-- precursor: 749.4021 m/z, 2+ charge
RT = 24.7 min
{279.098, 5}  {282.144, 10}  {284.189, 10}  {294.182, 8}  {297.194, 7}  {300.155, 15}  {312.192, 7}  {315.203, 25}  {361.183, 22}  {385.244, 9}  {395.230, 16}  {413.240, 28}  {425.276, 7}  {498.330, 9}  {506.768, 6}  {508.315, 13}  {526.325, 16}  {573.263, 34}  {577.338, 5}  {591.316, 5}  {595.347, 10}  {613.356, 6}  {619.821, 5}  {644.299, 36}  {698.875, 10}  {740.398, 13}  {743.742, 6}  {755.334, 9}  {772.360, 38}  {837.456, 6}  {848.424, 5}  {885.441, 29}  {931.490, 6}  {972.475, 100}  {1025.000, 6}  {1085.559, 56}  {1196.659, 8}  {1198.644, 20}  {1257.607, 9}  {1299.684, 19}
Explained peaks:
- y3, 361.183
- y5, 573.263
- y6, 644.299
- y7, 772.360
- y8, 885.441
- y9, 972.475
- y10, 1085.559
- y11, 1198.644
- y12, 1299.684
- y13^2, 698.875
- b3, 300.155
- b4, 413.240
- b5, 526.325
- b6, 613.356
- y7-17, 755.334
- y11-17^2, 591.316
- b3-18, 282.144
- b4-18, 395.230
- b5-18, 508.315
- b6-18, 595.347
- a4, 385.244
- a5, 498.330
- precursor-18^2, 740.398
- int. PTL-18, 294.182
- int. PTL, 312.192
- int. PTLL, 425.276
Interpretation: TPTLLSLQAPDGER
Match probability: 99%
Chemical formula: C64H108N18O23 | Monoisotopic mass: 1496.7835 Da | Mass error: +4.1 ppm | Bond coverage: 10 of 13 | Measured neutral mass: 1496.790 Da

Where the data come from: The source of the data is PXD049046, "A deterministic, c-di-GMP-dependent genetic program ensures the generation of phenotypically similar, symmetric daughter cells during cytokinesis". The sample was sourced from Myxococcus xanthus. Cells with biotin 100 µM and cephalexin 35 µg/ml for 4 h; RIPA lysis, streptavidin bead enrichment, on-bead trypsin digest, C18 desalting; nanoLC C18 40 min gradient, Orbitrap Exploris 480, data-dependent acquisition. Recorded for this sample: material: cells; treatment: biotin 100 µM and cephalexin 35 µg/ml; time: 4 h; medium: 1% CTT liquid medium; extract: streptavidin enrichment of biotinylated proteins, on-bead tryptic digest. Protein digestion was performed with trypsin. Fragmentation by HCD; spectra measured on Orbitrap Exploris 480.